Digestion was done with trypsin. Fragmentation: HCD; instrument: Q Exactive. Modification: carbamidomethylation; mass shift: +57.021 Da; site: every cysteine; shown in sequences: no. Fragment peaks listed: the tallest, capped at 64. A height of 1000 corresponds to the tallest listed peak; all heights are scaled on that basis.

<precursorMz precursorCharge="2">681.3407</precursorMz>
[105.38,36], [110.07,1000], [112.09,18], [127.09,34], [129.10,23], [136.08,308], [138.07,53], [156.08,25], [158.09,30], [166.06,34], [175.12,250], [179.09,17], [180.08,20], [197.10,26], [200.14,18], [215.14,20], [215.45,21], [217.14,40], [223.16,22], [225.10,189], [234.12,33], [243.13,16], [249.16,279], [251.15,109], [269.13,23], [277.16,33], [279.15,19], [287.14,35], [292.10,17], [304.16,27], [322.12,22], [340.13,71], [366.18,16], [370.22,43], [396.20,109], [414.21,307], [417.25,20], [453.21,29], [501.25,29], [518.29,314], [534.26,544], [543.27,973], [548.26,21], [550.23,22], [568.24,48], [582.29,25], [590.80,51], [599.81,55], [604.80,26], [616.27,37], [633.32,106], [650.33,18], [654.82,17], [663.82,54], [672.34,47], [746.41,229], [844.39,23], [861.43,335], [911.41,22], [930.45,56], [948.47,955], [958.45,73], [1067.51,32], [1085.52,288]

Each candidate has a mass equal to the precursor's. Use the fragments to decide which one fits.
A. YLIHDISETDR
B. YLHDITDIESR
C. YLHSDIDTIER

Answer: C, YLHSDIDTIER. Compare the matched b and y ions: 5 for A, 7 for B and 16 for C.

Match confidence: 0.99
Annotated peaks:
y1	175.12
y2	304.16
y3	417.25
y4	518.29
y5	633.32
y6	746.41
y7	861.43
y8	948.47
y9	1085.52
y9++	543.27
y10++	599.81
b2	277.16
b3	414.21
b4	501.25
b5	616.27
b7	844.39
y1-NH3	158.09
y2-NH3	287.14
y8-H2O	930.45
y9-H2O	1067.51
y9-H2O++	534.26
y10-H2O++	590.80
b3-H2O	396.20
a2	249.16
precursor-H2O++	672.34
internal HS-CO	197.10
internal TI	215.14
internal LH-CO	223.16
internal HS	225.10
internal IE	243.13
internal LH	251.15
internal HSD-H2O	322.12
internal HSD	340.13
internal LHSD	453.21
H immonium	110.07
R-NH3 immonium	112.09
Y immonium	136.08